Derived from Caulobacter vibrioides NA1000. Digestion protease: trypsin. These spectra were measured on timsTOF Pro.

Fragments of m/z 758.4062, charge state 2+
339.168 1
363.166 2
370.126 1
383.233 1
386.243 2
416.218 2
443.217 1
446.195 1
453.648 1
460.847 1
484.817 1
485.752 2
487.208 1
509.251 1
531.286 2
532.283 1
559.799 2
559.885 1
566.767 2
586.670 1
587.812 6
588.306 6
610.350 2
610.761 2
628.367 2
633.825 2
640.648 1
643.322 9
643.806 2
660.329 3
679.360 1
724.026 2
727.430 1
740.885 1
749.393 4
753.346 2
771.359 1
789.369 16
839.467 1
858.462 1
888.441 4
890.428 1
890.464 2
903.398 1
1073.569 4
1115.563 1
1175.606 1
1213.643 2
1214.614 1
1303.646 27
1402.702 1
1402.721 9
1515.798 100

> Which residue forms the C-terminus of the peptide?
Arginine, written R.

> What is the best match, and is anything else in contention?
IVETK[+57.0215]VEEEVQR
ID confidence: probable, 90%

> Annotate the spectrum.
531.286 (y4) | 587.812 (y9++) | 610.350 (b5-H2O) | 628.367 (b5) | 643.322 (y10-H2O++) | 643.806 (y10-NH3++) | 660.329 (y5) | 727.430 (b6) | 749.393 (precursor-H2O++) | 771.359 (y6-H2O) | 789.369 (y6) | 839.467 (b7-NH3) | 888.441 (y7) | 1073.569 (y8) | 1213.643 (b10) | 1303.646 (y10) | 1402.721 (y11) | 1515.798 (precursor)

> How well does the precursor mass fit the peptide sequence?
m/z (calc) = 758.4043; error = +2.5 ppm.

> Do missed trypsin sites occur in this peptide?
None were missed.

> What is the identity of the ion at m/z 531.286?
m/z 531.286 corresponds to y4, i.e. the last 4 residues (EVQR), charge 1+.

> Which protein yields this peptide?
Pole-organizing protein popZ (popZ, A0A0H3C7Y4), residues 159 to 170.